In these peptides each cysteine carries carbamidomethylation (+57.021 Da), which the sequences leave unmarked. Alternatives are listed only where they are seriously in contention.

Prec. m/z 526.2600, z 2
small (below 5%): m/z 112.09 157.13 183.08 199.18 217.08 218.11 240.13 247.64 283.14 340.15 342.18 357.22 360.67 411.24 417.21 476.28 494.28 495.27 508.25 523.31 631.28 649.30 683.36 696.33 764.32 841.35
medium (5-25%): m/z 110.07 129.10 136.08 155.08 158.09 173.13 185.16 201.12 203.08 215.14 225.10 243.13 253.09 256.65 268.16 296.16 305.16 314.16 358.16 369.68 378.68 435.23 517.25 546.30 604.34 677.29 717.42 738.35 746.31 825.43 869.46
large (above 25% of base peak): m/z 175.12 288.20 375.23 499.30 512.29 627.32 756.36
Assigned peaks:
y4: 512.29
y3: 375.23
y5: 627.32
y1: 175.12
y6: 756.36
y2: 288.20
immonium H: 110.07
parent-H2O 2+: 517.25
y6-H2O 2+: 369.68
y4 2+: 256.65
y6-H2O: 738.35
int LE: 243.13
y5 2+: 314.16
a3: 268.16
y7 2+: 435.23
int LE-CO: 215.14
b3: 296.16
y1-NH3: 158.09
a2: 155.08
int DH: 253.09
int LED: 358.16
int HS: 225.10
b6: 677.29
b7-H2O: 746.31
int SI-CO: 173.13
y5-H2O 2+: 305.16
y6 2+: 378.68
int SI: 201.12
y4-H2O: 494.28
b7: 764.32
y4-H2O 2+: 247.64
immonium R-NH3: 112.09
y3-H2O: 357.22
b2: 183.08
Assignment: [Gln->pyro-Glu]-QALEDHSIR
Reliability: very strong
Theoretical neutral mass: 1050.5094 Da
Organism: Homo sapiens
Observed mass: 1050.505 Da

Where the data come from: The sample was obtained from Homo sapiens. For digestion, trypsin was used. The method of fragmentation was HCD.